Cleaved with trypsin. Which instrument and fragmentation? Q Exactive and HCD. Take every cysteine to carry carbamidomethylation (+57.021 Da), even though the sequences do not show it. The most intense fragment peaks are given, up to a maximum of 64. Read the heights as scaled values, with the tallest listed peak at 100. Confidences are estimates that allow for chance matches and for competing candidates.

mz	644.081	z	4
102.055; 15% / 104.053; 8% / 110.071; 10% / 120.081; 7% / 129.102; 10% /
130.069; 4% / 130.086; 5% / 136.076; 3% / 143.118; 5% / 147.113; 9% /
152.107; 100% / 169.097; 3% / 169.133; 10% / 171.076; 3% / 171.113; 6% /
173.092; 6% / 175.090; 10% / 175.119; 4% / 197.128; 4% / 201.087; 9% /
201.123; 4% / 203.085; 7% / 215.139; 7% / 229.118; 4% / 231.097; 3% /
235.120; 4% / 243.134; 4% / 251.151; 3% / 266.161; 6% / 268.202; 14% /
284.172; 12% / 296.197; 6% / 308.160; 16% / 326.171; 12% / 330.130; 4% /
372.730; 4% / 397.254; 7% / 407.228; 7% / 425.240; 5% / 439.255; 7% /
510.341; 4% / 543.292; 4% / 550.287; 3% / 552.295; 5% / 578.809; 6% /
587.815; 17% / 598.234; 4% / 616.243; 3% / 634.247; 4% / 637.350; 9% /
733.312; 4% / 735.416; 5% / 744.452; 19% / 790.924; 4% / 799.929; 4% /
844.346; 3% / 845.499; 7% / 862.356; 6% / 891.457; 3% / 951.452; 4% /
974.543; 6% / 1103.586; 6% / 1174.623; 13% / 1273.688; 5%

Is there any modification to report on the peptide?
Reportable modification: yes; crotonylation on K12.

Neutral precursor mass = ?
2572.295 Da, calculated as (m/z − 1.00728) × 4.

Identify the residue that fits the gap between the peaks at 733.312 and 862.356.
The separation is 129.044, consistent with glutamate (E) at residue mass 129.043.

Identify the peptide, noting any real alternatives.
  MASTEGGVEIEK(+68.03)VAEETPHLIHK (strong)

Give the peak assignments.
102.055  immonium E
104.053  immonium M
110.071  immonium H
129.102  y1-H2O
130.086  y1-NH3
143.118  int(VA-CO)
147.113  y1
171.113  int(VA)
173.092  int(AE-CO)
175.090  a2
201.087  int(AE)
201.123  int(VE-CO)
203.085  b2
215.139  int(EI-CO)
229.118  int(VE)
231.097  int(TE)
235.120  int(PH)
243.134  int(EI)
251.151  int(HL)
266.161  y2-H2O
268.202  int(K(+68.03)V-CO)
284.172  y2
296.197  int(K(+68.03)V)
308.160  int(EK(+68.03)-H2O)
326.171  int(EK(+68.03))
330.130  int(AEE)
372.730  y6 2+
397.254  y3
407.228  int(EK(+68.03)V-H2O)
425.240  int(EK(+68.03)V)
439.255  int(IEK(+68.03))
510.341  y4
543.292  y9-H2O 2+
552.295  y9 2+
578.809  y10-H2O 2+
587.815  y10 2+
616.243  b7-H2O
634.247  b7
637.350  y11 2+
733.312  b8
735.416  y12 2+
744.452  y6
790.924  y13-H2O 2+
799.929  y13 2+
844.346  b9-H2O
845.499  y7
862.356  b9
974.543  y8
1103.586  y9
1174.623  y10
1273.688  y11

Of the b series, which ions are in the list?
b2, b7, b8 and b9.

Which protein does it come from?
Succinate--CoA ligase [ADP-forming] subunit beta (sucC, P0A838), residues 124 to 146.

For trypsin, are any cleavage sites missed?
No missed cleavages.